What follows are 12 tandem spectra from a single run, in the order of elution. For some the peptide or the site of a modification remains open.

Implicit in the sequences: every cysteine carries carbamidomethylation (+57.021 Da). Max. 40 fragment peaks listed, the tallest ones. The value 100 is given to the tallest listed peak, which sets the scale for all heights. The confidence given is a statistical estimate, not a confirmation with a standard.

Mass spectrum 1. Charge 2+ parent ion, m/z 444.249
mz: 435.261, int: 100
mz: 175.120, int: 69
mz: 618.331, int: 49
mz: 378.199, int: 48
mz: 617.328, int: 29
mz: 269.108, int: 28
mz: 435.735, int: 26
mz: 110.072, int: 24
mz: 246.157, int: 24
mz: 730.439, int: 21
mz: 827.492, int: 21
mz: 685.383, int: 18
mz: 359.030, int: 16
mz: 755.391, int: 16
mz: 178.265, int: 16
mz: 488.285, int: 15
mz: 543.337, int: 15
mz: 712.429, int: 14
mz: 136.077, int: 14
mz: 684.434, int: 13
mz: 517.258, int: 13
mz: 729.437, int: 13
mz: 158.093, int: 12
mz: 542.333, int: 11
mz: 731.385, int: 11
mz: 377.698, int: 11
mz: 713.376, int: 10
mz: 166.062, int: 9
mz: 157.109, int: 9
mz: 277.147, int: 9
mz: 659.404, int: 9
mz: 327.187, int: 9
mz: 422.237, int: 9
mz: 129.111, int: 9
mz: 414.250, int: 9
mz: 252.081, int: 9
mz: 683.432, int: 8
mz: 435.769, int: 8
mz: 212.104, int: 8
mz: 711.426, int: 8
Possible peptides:
* RAGMTPVR | 55%
Measured neutral mass: 886.483 Da
Annotation: 157.109 = y1-H2O, 158.093 = y1-NH3, 175.120 = y1, 435.735 = parent-NH3²⁺, 517.258 = b5, 685.383 = a7, 713.376 = b7, 731.385 = y7

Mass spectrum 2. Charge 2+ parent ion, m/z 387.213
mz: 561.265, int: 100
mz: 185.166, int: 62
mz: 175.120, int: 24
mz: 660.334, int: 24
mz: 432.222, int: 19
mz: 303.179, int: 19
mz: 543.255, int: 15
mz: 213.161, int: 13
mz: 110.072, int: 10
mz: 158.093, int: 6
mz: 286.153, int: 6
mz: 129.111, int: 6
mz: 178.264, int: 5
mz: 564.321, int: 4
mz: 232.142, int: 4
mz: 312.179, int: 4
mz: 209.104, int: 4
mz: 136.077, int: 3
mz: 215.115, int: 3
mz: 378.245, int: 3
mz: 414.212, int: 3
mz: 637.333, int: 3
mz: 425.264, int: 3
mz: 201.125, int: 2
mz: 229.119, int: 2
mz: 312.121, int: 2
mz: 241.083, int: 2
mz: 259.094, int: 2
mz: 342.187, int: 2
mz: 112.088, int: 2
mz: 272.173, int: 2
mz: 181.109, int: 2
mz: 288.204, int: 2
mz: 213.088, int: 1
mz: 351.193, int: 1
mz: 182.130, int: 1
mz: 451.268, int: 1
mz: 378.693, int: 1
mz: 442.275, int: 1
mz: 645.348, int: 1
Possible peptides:
* LVEEAGR | 99%
Modifications: none
Matched intensity: 83%
Bond coverage: 6 of 6
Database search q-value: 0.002
Measured neutral mass: 772.411 Da
Order taken from the database: none
Annotation: 112.088 = immonium R-NH3, 158.093 = y1-NH3, 175.120 = y1, 185.166 = a2, 201.125 = int VE-CO, 213.161 = b2, 215.115 = y2-NH3, 229.119 = int VE, 232.142 = y2, 241.083 = int EE-H2O, 259.094 = int EE, 286.153 = y3-NH3, 303.179 = y3, 414.212 = y4-H2O, 432.222 = y4, 543.255 = y5-H2O, 561.265 = y5, 660.334 = y6

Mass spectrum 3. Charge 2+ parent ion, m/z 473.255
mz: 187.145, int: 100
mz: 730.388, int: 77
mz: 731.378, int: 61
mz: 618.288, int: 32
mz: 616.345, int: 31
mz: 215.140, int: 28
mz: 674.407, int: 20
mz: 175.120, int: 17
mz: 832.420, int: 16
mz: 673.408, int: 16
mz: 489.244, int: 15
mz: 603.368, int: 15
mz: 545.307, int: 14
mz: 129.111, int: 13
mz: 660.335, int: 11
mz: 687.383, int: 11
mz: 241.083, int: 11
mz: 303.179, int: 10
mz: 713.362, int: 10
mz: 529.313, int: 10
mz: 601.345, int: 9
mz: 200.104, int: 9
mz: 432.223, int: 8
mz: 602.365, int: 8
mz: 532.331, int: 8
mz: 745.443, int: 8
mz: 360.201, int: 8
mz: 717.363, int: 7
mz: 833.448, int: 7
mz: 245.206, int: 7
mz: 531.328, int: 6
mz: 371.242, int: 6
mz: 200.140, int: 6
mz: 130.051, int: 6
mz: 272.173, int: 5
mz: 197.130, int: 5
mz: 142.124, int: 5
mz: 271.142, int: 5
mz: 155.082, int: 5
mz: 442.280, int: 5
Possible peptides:
* LTIEEGQR | 99%
Modifications: none
Matched intensity: 47%
Bond coverage: 7 of 7
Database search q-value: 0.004
Measured neutral mass: 944.495 Da
Order taken from the database: none
Annotation: 175.120 = y1, 187.145 = a2, 197.130 = b2-H2O, 215.140 = b2, 303.179 = y2, 360.201 = y3, 489.244 = y4, 618.288 = y5, 713.362 = y6-H2O, 731.378 = y6, 832.420 = y7
Apparently also in the isolation window: AGAAAAAATLR/2 at m/z 472.27, with 200.104 = b3, 271.142 = b4, 531.328 = y5, 602.365 = y6

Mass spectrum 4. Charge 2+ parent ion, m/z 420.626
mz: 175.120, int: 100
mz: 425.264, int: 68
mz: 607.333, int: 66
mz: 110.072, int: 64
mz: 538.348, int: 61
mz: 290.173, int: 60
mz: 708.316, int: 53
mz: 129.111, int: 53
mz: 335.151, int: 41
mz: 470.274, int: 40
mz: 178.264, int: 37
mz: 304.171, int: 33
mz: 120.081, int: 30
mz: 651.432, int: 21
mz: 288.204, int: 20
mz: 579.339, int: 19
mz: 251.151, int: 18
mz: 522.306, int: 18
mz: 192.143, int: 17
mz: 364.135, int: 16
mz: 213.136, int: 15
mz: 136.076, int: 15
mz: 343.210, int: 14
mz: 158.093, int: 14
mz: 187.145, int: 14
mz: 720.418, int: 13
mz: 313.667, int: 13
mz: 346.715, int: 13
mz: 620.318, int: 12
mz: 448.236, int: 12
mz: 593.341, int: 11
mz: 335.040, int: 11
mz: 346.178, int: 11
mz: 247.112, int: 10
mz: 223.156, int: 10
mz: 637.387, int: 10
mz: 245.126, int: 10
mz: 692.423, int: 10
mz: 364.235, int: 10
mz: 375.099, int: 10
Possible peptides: not identified
Measured neutral mass: 839.237 Da
Part of the spectrum fits: LRAEHLIHLR/3 at m/z 419.92, with 175.120 = y1, 288.204 = y2, 425.264 = y3, 470.274 = b4, 538.348 = y4, 607.333 = b5, 651.432 = y5, 720.418 = b6

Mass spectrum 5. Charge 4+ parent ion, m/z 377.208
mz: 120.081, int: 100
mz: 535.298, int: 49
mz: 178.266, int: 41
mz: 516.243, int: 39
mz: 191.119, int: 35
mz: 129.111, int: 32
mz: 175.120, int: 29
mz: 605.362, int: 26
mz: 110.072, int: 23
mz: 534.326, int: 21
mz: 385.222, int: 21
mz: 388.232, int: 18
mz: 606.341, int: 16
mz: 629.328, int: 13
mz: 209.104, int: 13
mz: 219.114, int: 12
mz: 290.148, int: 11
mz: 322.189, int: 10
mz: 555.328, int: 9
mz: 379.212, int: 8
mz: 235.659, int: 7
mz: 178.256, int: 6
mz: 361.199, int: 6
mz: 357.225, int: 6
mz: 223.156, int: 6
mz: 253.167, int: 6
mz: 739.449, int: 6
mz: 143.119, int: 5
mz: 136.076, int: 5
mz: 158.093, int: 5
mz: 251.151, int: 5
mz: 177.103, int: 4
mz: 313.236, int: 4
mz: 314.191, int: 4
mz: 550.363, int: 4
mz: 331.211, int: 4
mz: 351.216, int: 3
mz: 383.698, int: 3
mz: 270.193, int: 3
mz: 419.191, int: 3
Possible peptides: unknown
Measured neutral mass: 1504.803 Da
Part of the spectrum fits: LRDLGLAHIPEDR/4 at m/z 376.96, with 175.120 = y1, 270.193 = b2, 290.148 = y2, 385.222 = b3, 419.191 = y3, 516.243 = y4, 555.328 = b5, 629.328 = y5, 739.449 = b7

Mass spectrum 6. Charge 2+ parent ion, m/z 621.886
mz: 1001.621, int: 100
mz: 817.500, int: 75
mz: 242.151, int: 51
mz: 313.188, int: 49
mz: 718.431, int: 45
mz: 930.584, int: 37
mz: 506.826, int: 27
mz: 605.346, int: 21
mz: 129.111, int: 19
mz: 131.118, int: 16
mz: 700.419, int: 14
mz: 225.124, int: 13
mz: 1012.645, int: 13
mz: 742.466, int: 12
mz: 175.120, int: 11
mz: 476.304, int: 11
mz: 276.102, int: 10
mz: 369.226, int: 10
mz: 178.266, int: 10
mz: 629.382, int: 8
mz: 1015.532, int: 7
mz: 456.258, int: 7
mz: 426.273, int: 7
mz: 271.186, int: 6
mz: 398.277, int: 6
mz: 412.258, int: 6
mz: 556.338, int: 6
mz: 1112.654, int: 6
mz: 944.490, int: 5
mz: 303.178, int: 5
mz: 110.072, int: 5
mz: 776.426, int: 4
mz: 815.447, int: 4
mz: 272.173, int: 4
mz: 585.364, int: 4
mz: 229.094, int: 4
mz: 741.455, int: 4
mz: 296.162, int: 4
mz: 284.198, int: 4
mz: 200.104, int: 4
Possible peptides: no reliable match
Measured neutral mass: 1241.757 Da

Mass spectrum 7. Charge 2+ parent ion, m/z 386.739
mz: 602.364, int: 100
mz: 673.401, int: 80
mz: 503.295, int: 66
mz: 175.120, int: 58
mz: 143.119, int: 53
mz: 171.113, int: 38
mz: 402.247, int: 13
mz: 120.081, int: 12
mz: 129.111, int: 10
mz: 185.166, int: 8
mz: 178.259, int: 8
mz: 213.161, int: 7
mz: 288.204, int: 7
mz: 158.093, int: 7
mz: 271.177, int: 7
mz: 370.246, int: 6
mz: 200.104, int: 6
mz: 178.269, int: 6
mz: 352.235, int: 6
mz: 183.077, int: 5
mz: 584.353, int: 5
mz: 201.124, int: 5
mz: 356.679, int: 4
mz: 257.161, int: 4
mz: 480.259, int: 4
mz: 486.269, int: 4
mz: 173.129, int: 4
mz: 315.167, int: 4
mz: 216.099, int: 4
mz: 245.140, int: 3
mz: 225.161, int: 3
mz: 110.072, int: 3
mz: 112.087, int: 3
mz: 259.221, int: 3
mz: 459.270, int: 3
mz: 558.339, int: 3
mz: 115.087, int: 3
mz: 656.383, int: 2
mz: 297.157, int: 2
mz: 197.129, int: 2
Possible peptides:
* GLISINR | 40%
* GIGSALVR | 10%
The fragments do not clearly separate these candidates.
Measured neutral mass: 771.463 Da
Annotation, taking the likeliest candidate: 112.087 = immonium R-NH3, 143.119 = a2, 158.093 = y1-NH3, 171.113 = b2, 173.129 = int IS-CO, 175.120 = y1, 201.124 = int IS, 245.140 = y4²⁺, 297.157 = int SIN-H2O, 315.167 = int SIN, 402.247 = y3, 584.353 = y5-H2O, 602.364 = y5

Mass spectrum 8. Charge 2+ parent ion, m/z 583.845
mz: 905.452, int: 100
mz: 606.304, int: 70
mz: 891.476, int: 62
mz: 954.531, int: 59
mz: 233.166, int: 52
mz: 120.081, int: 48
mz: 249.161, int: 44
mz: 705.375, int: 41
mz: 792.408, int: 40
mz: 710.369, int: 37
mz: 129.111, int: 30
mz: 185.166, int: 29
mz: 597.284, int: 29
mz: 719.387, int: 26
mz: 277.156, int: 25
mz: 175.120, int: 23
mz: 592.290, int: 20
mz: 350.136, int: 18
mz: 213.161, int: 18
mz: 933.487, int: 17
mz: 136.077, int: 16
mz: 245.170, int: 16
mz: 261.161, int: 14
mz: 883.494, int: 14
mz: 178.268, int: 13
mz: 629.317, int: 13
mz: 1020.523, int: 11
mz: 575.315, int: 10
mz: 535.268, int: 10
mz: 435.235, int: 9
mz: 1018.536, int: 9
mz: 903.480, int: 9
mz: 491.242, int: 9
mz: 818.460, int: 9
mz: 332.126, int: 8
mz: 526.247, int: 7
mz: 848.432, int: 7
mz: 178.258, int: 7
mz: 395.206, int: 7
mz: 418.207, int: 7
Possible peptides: no confident match
Measured neutral mass: 1165.675 Da
Part of the spectrum fits: FSDLVASMAAR/2 at m/z 584.30, with 175.120 = y1, 350.136 = b3, 535.268 = y5, 606.304 = y6, 705.375 = y7, 818.460 = y8, 933.487 = y9

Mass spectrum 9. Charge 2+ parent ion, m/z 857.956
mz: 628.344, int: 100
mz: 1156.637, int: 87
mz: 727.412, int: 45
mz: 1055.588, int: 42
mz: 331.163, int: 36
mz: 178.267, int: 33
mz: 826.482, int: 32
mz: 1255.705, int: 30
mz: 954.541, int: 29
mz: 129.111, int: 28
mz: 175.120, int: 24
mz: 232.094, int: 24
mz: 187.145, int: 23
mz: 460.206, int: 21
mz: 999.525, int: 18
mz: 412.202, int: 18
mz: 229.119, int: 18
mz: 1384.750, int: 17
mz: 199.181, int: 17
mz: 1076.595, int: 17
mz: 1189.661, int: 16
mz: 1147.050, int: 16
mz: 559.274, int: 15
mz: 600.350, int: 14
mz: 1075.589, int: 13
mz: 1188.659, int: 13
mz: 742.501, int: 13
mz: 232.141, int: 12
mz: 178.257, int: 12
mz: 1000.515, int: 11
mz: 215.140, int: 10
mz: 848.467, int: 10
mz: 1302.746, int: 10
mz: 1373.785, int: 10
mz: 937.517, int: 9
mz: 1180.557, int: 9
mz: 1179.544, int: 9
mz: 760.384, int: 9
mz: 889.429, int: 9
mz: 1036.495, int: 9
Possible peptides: unassigned
Measured neutral mass: 1713.897 Da

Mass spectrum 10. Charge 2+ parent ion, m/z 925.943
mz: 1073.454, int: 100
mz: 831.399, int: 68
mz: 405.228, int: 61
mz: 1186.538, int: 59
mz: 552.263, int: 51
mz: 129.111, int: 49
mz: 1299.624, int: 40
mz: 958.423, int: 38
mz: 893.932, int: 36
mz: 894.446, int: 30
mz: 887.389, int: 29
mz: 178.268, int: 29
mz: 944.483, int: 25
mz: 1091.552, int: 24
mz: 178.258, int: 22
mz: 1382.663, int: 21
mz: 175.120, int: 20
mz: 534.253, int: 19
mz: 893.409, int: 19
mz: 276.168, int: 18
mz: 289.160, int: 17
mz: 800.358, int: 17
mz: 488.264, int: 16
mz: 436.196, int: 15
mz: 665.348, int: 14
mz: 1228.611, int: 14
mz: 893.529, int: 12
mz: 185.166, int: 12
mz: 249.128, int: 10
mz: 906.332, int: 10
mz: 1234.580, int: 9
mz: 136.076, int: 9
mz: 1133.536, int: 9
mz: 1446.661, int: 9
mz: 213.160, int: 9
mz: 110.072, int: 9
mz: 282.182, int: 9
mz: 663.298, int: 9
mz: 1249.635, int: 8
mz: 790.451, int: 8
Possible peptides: no reliable match
Measured neutral mass: 1849.871 Da

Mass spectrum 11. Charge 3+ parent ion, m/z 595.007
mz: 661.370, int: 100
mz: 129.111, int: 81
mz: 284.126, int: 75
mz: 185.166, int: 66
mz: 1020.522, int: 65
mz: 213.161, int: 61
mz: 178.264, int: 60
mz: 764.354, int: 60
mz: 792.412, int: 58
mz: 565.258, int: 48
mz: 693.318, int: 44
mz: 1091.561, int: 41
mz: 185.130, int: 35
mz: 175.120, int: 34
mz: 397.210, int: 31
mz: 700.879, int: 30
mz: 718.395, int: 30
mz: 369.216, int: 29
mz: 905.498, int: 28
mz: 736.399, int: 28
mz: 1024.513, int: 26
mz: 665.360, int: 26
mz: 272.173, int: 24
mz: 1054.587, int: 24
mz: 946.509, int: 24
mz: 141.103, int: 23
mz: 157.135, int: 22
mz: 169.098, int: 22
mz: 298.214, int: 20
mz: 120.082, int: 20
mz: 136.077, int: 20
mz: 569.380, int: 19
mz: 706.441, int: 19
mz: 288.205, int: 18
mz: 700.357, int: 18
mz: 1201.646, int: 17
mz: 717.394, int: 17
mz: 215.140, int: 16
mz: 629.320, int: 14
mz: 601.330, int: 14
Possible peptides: no peptide assigned
Measured neutral mass: 1781.999 Da

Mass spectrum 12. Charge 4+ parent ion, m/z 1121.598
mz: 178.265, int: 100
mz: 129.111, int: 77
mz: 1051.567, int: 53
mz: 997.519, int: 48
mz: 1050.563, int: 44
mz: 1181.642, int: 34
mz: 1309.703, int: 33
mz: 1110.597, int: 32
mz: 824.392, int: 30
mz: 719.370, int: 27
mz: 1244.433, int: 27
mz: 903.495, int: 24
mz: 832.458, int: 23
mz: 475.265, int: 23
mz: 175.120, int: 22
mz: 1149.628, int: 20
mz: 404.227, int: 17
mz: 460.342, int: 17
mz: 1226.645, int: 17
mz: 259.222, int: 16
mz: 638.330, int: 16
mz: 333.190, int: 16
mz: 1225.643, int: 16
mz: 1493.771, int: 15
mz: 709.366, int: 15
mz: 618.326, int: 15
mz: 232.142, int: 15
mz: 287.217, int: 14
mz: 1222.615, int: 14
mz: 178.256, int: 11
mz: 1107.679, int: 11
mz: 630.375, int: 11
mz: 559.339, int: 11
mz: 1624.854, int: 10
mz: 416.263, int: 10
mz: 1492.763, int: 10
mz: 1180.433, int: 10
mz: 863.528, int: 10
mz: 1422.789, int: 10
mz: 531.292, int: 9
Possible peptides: unassigned
Measured neutral mass: 4482.363 Da

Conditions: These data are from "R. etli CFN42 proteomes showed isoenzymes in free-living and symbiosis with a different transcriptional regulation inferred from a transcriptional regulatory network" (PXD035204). The analysed material came from Rhizobium etli CFN 42. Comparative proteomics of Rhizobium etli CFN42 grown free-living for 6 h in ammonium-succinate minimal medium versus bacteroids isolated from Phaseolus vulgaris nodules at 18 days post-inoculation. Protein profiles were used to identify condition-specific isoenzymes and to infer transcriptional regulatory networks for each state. Recorded for this sample: strain: CFN42; material: bacteroids from root nodules; setting: symbiosis with Phaseolus vulgaris; time: 18 days post-inoculation. Proteolytic enzyme: trypsin. Spectra were acquired by HCD fragmentation; the instrument was LTQ.